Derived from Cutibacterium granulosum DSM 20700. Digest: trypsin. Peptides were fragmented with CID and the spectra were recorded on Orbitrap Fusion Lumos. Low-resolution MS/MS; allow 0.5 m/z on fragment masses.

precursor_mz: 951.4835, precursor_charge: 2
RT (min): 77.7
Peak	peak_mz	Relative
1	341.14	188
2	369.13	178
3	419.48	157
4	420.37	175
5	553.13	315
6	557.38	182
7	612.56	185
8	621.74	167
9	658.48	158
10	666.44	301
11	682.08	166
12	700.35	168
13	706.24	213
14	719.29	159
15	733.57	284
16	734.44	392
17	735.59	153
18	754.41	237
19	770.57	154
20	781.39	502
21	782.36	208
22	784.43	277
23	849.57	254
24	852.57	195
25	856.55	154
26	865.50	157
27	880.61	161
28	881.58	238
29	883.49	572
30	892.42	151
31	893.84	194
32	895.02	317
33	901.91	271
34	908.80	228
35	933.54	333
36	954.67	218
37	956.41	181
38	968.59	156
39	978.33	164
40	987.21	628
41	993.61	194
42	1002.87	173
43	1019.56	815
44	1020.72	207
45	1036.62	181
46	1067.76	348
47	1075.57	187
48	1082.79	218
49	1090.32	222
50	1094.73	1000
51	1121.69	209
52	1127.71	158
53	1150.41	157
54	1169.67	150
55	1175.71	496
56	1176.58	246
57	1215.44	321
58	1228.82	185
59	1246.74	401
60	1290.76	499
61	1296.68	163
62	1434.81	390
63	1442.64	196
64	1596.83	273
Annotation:
734.44  y6
849.57  y7 +D
1019.56  y9 +AV
1175.71  y11 +GV
1246.74  y12 +A
1434.81  y14 +GM
901.91  y18++
369.13  b4
784.43  b9
883.49  b10 +V
954.67  b11 +A
1596.83  b17
865.50  b10-H2O
735.59  y6 13C
1020.72  y9 13C
1176.58  y11 13C
Candidate: VPGDVGMAGVAVDSILDMR
Certainty: very likely, 90%
Runners-up: none found
PTMs: none
Formula: C80H136N22O27S2
Calculated mass: 1900.9387 Da
Error: +7.2 ppm
Matched intensity: 31%
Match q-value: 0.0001
Protein's organism: Cutibacterium granulosum
Measured neutral mass: 1900.952 Da